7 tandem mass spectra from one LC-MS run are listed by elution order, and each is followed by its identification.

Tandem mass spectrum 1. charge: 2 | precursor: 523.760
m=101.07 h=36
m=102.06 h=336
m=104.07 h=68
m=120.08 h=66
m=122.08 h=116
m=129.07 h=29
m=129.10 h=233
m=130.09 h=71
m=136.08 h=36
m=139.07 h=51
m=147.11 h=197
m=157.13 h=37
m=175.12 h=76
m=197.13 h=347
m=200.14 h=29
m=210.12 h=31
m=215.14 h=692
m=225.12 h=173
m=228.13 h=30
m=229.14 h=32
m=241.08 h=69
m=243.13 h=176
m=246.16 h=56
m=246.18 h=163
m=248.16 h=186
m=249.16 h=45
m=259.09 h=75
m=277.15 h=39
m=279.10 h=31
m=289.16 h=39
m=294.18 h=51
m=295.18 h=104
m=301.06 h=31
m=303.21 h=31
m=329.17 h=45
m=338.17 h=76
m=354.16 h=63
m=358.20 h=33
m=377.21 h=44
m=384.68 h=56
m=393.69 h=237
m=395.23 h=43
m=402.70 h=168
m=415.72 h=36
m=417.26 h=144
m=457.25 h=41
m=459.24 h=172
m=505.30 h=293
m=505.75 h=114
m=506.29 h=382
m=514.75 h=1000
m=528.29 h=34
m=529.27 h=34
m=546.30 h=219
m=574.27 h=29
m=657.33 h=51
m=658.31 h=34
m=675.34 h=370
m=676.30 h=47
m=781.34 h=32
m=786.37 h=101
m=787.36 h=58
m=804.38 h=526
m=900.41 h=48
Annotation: a1 102.06, y1-H2O 129.10, y1-NH3 130.09, y1 147.11, a2 215.14, b2-H2O 225.12, internal EE-H2O 241.08, b2 243.13, internal EE 259.09, y2 303.21, y5-H2O^2+ 329.17, y5^2+ 338.17, b3-H2O 354.16, y6-H2O^2+ 393.69, y6^2+ 402.70, y3 417.26, y7^2+ 459.24, parent-H2O^2+ 514.75, y4-H2O 528.29, y4-NH3 529.27, y4 546.30, y5-H2O 657.33, y5-NH3 658.31, y5 675.34, y6-H2O 786.37, y6-NH3 787.36, y6 804.38, b7 900.41
Rank 1: ELEEENRK
Confidence: 0.99
Other candidates: n/a
Neutral mass: 1045.505 Da

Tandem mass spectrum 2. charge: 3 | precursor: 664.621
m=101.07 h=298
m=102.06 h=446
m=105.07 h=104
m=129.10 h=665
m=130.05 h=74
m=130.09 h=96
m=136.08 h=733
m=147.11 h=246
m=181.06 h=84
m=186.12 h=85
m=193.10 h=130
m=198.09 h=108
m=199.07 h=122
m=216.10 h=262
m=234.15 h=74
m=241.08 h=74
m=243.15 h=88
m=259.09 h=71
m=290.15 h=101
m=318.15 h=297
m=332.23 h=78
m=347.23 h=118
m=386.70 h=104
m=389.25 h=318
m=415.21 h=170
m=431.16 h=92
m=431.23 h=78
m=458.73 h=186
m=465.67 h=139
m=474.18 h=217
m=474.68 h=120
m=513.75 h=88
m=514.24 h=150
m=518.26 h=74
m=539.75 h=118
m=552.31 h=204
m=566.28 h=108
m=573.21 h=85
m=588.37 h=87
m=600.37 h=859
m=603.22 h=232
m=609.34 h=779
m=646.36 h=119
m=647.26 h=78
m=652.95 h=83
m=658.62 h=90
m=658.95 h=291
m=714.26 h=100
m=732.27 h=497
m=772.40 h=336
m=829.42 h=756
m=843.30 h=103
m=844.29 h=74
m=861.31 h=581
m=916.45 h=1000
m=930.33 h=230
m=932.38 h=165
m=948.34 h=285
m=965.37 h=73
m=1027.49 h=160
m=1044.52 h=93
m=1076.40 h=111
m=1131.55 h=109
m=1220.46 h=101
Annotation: Imm-Q 101.07, Imm-E 102.06, y1-H2O 129.10, y1-NH3 130.09, Imm-Y 136.08, y1 147.11, internal GK 186.12, internal SQ-H2O 198.09, internal SQ 216.10, internal EE-H2O 241.08, internal GGK 243.15, internal EE 259.09, y3 332.23, y7^2+ 386.70, y4 389.25, y8^2+ 415.21, b7^2+ 431.16, y9^2+ 458.73, b8-H2O^2+ 465.67, b4 474.18, b8^2+ 474.68, y10-H2O^2+ 513.75, y10-NH3^2+ 514.24, y5 552.31, y11^2+ 566.28, b10-H2O^2+ 573.21, b5 603.22, y6 609.34, parent-H2O^3+ 658.62, parent-NH3^3+ 658.95, b6-H2O 714.26, b6 732.27, y7 772.40, y8 829.42, b7-H2O 843.30, b7-NH3 844.29, b7 861.31, y9 916.45, b8-H2O 930.33, y17^2+ 932.38, b8 948.34, y10-NH3 1027.49, y10 1044.52, b9 1076.40, y11 1131.55, b11 1220.46
Rank 1: KDDDEEESQSGYGYGGKK
Confidence: 0.99
Other candidates: n/a
From protein: Uncharacterized protein (AXG93_1998s1250, A0A176VPV7); Neutral mass: 1990.841 Da

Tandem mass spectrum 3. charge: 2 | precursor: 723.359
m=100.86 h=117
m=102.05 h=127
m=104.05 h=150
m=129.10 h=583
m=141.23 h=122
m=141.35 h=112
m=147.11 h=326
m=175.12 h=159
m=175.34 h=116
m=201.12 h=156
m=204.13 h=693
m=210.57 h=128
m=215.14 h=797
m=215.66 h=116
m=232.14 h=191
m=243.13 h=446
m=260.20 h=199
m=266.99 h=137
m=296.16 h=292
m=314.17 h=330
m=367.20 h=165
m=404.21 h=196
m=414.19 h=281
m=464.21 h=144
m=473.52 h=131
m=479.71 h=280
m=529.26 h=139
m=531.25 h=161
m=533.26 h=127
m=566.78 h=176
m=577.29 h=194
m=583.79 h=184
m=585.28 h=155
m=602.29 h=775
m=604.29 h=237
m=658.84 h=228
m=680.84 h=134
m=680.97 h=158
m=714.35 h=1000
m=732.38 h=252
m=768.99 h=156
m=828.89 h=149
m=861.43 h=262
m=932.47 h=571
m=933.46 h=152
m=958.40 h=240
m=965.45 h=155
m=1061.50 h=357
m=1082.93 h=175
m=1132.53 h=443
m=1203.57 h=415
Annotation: a1 102.05, y1-H2O 129.10, y1 147.11, y2 204.13, a2 215.14, b2 243.13, b3-H2O 296.16, b3 314.17, b4-H2O 367.20, y4 404.21, y10^2+ 531.25, y5 533.26, y11^2+ 566.78, b6 585.28, y12^2+ 602.29, y6 604.29, y13^2+ 658.84, parent-H2O^2+ 714.35, y7 732.38, y8 861.43, y9 932.47, y10 1061.50, y11 1132.53, y12 1203.57
Rank 1: ELAAEAEKAEAEGK
Confidence: 0.99
Other candidates: n/a
Neutral mass: 1444.703 Da

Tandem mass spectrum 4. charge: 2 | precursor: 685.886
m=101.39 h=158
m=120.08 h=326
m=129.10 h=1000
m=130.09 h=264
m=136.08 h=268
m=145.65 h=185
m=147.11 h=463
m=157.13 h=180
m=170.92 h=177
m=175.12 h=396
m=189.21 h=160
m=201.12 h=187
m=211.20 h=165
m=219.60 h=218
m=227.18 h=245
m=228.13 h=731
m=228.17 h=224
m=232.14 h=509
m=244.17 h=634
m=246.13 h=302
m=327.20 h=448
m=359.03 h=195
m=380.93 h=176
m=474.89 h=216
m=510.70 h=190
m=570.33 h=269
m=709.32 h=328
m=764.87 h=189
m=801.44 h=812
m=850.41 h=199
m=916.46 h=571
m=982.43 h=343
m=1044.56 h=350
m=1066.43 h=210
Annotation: y1-H2O 129.10, y1-NH3 130.09, y1 147.11, b2 228.13, b3 327.20, b5 570.33, y7 801.44, y8 916.46, y9 1044.56
Rank 1: LNVKDPTNQTLK
Confidence: 0.90
Other candidates: n/a
From protein: C2 domain-containing protein (AXG93_1783s1160, A0A176VCT9); Neutral mass: 1369.757 Da

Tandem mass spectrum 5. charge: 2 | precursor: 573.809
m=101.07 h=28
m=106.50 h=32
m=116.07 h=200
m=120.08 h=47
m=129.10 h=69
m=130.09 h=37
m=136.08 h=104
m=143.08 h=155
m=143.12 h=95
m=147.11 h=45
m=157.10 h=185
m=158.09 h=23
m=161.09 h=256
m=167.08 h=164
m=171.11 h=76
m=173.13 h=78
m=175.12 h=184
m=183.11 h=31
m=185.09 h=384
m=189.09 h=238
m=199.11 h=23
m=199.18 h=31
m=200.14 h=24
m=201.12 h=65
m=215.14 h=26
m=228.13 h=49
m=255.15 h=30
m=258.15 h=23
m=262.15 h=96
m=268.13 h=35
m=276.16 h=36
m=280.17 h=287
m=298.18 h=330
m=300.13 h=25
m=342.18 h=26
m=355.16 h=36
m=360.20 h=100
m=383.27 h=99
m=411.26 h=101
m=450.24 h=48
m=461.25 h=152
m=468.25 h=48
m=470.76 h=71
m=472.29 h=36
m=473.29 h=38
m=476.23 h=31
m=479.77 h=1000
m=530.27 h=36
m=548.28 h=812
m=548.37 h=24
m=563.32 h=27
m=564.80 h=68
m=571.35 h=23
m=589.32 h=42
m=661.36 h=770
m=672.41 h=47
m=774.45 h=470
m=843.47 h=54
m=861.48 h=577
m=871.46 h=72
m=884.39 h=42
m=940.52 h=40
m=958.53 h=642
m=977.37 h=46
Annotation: Imm-Q 101.07, internal PS-CO 157.10, y1-NH3 158.09, a2 161.09, internal PS-H2O 167.08, internal TP-CO 171.11, internal SL-CO 173.13, y1 175.12, internal SL-H2O 183.11, internal PS 185.09, b2 189.09, internal TP 199.11, internal SL 201.12, a3 258.15, b3-H2O 268.13, internal PSL-H2O 280.17, internal PSL 298.18, b4-H2O 355.16, y3 360.20, internal PSLL 411.26, y4 461.25, b5-H2O 468.25, y9-H2O^2+ 470.76, y9^2+ 479.77, y5-H2O 530.27, y5 548.28, parent-H2O^2+ 564.80, y6 661.36, y7 774.45, y8-H2O 843.47, y8 861.48, y9-H2O 940.52, y9 958.53
Rank 1: STPSLLSTGQR
Confidence: 0.99
Other candidates: n/a
Neutral mass: 1145.603 Da

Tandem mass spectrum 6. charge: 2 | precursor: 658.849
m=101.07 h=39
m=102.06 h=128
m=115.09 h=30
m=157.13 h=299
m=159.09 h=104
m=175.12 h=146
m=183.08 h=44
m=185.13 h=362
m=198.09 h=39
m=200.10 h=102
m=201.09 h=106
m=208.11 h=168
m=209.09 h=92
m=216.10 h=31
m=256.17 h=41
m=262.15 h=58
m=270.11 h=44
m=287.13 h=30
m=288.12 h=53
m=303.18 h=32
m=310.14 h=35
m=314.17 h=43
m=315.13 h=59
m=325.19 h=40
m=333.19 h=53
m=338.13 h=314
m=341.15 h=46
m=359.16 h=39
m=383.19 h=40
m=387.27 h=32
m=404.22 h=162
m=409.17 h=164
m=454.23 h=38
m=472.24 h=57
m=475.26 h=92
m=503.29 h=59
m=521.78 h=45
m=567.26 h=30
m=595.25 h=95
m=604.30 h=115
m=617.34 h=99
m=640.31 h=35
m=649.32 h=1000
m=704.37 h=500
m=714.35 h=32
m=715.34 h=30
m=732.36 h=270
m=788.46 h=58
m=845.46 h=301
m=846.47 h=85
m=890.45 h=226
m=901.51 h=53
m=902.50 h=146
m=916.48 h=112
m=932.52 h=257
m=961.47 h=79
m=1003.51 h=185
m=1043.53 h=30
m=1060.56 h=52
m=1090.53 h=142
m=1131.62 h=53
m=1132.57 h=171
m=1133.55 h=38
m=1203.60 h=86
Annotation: Imm-Q 101.07, Imm-E 102.06, a2 157.13, y1 175.12, b2 185.13, internal AES-H2O 270.11, internal AES 288.12, y2 303.18, b3 314.17, internal AESA 359.16, b4-H2O 383.19, y3 404.22, b5-H2O 454.23, b5 472.24, y4 475.26, y5 604.30, y6-H2O 714.35, y6-NH3 715.34, y6 732.36, y8 916.48, y9 1003.51, y10 1132.57, y11 1203.60
Rank 1: IAESAIQEATQR
Confidence: 0.90
Other candidates: n/a
Neutral mass: 1315.683 Da
Likely co-fragmented peptide: QPEAWSNVAASR, 2+, precursor 658.32. Ions: y2 262.15, y3 333.19, y5 503.29, y6 617.34, y7 704.37, y8 890.45, y10 1090.53

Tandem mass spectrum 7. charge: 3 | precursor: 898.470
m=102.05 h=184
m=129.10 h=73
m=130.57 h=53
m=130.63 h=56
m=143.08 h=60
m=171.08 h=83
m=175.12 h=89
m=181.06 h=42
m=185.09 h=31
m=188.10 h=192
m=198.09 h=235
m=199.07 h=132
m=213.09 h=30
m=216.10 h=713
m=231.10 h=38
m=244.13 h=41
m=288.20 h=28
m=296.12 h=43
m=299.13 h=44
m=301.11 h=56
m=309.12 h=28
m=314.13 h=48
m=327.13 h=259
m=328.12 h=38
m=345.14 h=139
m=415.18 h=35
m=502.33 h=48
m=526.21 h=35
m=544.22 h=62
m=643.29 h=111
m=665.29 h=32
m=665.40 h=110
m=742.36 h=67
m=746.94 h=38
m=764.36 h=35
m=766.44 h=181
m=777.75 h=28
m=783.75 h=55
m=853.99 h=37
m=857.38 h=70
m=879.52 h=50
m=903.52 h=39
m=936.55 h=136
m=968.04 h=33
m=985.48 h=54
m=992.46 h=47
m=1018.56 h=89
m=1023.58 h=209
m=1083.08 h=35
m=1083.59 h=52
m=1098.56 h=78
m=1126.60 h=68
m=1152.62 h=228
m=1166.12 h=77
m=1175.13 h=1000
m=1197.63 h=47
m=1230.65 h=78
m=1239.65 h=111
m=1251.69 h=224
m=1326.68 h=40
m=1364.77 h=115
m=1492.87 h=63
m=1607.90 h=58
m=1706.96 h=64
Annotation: Imm-E 102.05, y1 175.12, internal PS 185.09, a2 188.10, b2-H2O 198.09, b2-NH3 199.07, internal TE-H2O 213.09, b2 216.10, internal TE 231.10, internal DK 244.13, y2 288.20, internal EPS-H2O 296.12, internal EPS 314.13, b3-H2O 327.13, b3-NH3 328.12, b3 345.14, internal TEPS 415.18, y4 502.33, internal PSETEV 643.29, y5 665.40, y13^2+ 746.94, y6 766.44, y21^3+ 783.75, y15^2+ 853.99, y7 879.52, y16^2+ 903.52, y8 936.55, y17^2+ 968.04, y18^2+ 1018.56, y9 1023.58, y19^2+ 1083.08, y19^2+ isotope 1083.59, y20^2+ 1126.60, y10 1152.62, y21-H2O^2+ 1166.12, y21^2+ 1175.13, y22-H2O^2+ 1230.65, y22^2+ 1239.65, y11 1251.69, y12 1364.77, y13 1492.87, y14 1607.90, y15 1706.96
Rank 1: NTEPSETEVVDKIVESGLTYTIIR
Confidence: 0.99
Other candidates: n/a
From protein: NAD(P)-binding domain-containing protein (AXG93_960s1210, A0A176VIE5); Neutral mass: 2692.388 Da

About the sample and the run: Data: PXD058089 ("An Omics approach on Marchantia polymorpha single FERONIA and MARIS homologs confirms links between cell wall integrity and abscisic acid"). The sample under study is from Marchantia polymorpha. Experimental condition: run type: fraction series; material: thallus with rhizoids; pooled conditions: Tak-1, Tak-2, Mpfer-1, Mpmri-1; extract: strong cation exchange fractionation; fraction: SCX fraction 6. The peptides result from digestion with trypsin. Mass spectrometer Q Exactive Plus, fragmentation HCD.